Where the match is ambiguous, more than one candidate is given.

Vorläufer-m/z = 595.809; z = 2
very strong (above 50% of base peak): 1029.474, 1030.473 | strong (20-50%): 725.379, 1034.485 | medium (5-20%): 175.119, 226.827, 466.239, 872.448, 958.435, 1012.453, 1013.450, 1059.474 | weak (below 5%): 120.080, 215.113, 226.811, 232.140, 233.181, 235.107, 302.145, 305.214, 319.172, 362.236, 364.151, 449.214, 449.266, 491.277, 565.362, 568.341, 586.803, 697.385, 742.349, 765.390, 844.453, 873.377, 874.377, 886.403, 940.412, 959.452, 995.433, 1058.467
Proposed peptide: (tmtpro)-GSFEFSGR
Chance of being right: 99%
Mods: a TMTpro tag on the N-terminus
Elemental formula: C47[13C]7H80N12[15N]2O16
Calculated monoisotopic mass: 1189.6052 Da
Share of listed intensity explained: 27%
Backbone bonds with an ion: 6 of 7
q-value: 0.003
Observed mass: 1189.603 Da
Order not fixed by the main ion series: F3-E4
Marked peaks: 120.080 imm(F); 175.119 y1; 215.113 y2-NH3; 232.140 y2; 302.145 y3-NH3; 305.214 whole tag; 319.172 y3; 362.236 b1; 364.151 internal SFE; 449.214 y4-NH3; 449.266 b2; 466.239 y4; 568.341 a3; 586.803 parent-H2O 2+; 697.385 a4; 725.379 b4; 742.349 y6; 844.453 a5; 872.448 b5

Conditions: Digestion of the proteins employed trypsin. MS used: Orbitrap Fusion Lumos.